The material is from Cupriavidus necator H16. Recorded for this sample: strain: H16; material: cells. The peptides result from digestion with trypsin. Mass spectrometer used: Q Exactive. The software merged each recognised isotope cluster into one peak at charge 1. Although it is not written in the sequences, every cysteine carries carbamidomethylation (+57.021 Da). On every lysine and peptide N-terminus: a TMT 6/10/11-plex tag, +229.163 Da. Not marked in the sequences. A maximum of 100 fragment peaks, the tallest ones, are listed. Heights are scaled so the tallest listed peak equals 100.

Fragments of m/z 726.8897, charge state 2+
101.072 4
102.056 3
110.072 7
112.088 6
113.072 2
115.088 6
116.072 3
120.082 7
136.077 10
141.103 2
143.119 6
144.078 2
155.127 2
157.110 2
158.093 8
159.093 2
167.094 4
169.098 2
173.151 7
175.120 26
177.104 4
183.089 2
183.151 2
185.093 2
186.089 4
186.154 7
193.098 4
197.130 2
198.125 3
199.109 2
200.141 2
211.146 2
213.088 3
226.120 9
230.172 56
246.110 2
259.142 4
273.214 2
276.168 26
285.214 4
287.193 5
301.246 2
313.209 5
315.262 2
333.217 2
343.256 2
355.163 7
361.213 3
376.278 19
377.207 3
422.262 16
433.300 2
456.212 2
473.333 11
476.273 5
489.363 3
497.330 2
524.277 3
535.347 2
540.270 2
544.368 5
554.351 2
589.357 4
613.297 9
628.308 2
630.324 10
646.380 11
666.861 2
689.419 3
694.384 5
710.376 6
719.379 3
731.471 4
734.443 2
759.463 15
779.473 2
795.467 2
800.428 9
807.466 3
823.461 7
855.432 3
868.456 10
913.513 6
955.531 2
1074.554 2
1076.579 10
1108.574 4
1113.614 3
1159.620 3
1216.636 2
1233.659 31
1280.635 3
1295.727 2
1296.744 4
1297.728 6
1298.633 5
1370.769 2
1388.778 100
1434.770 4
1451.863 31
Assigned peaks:
* 101.072 = immonium Q
* 102.056 = immonium E
* 112.088 = immonium R-NH3
* 136.077 = immonium Y
* 157.110 = y1-H2O
* 158.093 = y1-NH3
* 175.120 = y1
* 230.172 = tag ion
* 259.142 = y2-NH3
* 276.168 = y2
* 355.163 = internal-PQE
* 377.207 = b1
* 456.212 = internal-PQET
* 476.273 = b2-CH4SO
* 540.270 = b2
* 589.357 = b3-CH4SO
* 613.297 = y5-NH3
* 630.324 = y5
* 646.380 = b4-CH4SO
* 710.376 = b4
* 759.463 = b5-CH4SO
* 795.467 = a5
* 800.428 = y7
* 823.461 = b5
* 913.513 = y8
* 1076.579 = y9
* 1113.614 = b8-CH4SO
Likeliest peptide: M(ox)YIGIPQETR
Reliability: near certain, 99%
PTMs: oxidation on M1
Share of listed intensity explained: 37%
Backbone bonds with an ion: 7 of 9
Order not shown by the fragments: P6-E8